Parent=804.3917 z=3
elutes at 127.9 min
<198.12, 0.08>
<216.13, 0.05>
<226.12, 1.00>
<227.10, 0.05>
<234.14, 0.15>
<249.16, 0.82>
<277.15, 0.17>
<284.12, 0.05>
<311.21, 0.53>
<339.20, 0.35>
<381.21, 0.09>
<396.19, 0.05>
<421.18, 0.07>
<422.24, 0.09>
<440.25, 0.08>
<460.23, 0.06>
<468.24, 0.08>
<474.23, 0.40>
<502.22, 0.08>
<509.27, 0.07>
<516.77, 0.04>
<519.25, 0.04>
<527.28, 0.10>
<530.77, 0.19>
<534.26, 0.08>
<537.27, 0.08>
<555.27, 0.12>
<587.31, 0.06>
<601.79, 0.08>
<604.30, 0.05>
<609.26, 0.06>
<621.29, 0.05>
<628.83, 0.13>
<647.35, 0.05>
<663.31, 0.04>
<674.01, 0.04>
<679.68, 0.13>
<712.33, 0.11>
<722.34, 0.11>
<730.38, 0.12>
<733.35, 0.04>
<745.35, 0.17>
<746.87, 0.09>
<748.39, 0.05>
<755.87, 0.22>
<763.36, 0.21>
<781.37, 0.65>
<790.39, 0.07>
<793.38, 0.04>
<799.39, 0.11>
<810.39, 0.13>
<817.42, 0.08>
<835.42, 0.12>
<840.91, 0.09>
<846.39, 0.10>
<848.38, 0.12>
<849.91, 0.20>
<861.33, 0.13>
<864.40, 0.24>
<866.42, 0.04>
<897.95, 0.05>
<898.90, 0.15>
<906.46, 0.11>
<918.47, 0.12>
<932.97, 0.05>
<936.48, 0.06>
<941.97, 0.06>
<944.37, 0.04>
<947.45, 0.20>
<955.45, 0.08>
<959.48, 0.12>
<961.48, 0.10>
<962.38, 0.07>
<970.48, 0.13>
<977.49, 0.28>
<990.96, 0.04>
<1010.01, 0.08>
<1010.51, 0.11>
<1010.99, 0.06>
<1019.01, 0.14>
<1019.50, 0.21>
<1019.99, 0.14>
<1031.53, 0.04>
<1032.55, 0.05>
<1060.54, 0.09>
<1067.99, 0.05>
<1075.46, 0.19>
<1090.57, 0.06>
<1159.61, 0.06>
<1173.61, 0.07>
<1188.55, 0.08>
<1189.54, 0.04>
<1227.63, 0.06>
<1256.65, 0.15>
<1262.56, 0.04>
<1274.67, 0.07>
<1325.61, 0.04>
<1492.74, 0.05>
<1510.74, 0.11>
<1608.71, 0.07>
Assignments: {"234.14": "y2 +SK", "381.21": "y3 +F", "468.24": "y4 +S", "861.33": "y7 +PES[Phospho]", "962.38": "y8 +T", "1075.46": "y9 +L", "1188.55": "y10 +I", "1325.61": "y11 +H", "663.31": "y11²⁺", "1608.71": "y14 +PGE", "848.38": "y15²⁺ +S", "898.90": "y16²⁺ +T", "955.45": "y17²⁺ +I", "990.96": "y18²⁺ +A", "1067.99": "y20²⁺ +PG", "712.33": "y20³⁺", "277.15": "b2 +YL", "216.13": "y2-H2O", "537.27": "y5-H3PO4", "763.36": "y7-H3PO4", "864.40": "y8-H3PO4", "944.37": "y8-H2O", "977.49": "y9-H3PO4", "1090.57": "y10-H3PO4", "1227.63": "y11-H3PO4", "1510.74": "y14-H3PO4", "755.87": "y14-H3PO4²⁺", "799.39": "y15-H3PO4²⁺", "849.91": "y16-H3PO4²⁺", "906.46": "y17-H3PO4²⁺", "941.97": "y18-H3PO4²⁺", "970.48": "y19-H3PO4²⁺", "1019.01": "y20-H3PO4²⁺", "249.16": "a2", "226.12": "int PGA", "227.10": "int PE", "284.12": "int PGE", "339.20": "int LPGA", "421.18": "int PGEH", "440.25": "int PGAIT", "527.28": "int PGAITS", "534.26": "int PGEHI", "647.35": "int PGEHIL", "1019.50": "y20-H3PO4²⁺ isotope"}
Call: YLPGAITSPGEHILTPES[Phospho]SFSK (confidence 55%) / YLPGAITSPGEHILT[Phospho]PESSFSK (confidence 40%)
The fragments leave the site open.

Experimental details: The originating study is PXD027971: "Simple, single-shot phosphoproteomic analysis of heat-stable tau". Species listed for the study: Macaca mulatta and Rattus norvegicus. Sample details: material: dorsolateral prefrontal cortex; time: 25.3 years of age; age group: aged; extract: heat-stable fraction, TiO2 phosphopeptide enrichment. Protein digestion was performed with trypsin. Source instrument: Q Exactive.